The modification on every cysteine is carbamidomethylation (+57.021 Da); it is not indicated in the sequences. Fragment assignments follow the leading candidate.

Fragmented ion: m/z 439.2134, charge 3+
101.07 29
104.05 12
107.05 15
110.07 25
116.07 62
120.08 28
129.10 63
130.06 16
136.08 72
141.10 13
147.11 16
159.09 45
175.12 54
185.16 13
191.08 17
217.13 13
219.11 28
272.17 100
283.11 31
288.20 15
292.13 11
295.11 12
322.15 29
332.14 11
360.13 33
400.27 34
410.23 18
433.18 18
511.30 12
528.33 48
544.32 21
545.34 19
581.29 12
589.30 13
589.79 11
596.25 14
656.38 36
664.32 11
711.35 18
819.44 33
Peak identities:
175.12: y1
272.17: y2
400.27: y3
528.33: y4
656.38: y5
819.44: y6
410.23: y6^2
295.11: b2
511.30: y4-NH3
292.13: internal YQ
101.07: imm. Q
104.05: imm. M
136.08: imm. Y
159.09: imm. W
Proposed sequence: MYW[+15.9949]YQQKPR
Reliability: 75%
Other contenders: M[+15.9949]YWYQQKPR (25%)
Positional isomers that this scan does not fully resolve.
Species: Mus musculus
Measured neutral mass: 1314.618 Da

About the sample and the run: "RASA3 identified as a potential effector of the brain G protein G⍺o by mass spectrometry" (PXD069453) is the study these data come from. Taxonomy: Mus musculus. Sample details: material: whole brain lysate immunoprecipitate; treatment: control IgG IP; extract: gel plug in-gel tryptic digest. For digestion, trypsin was used. MS instrument: Q Exactive Plus | fragmentation: HCD.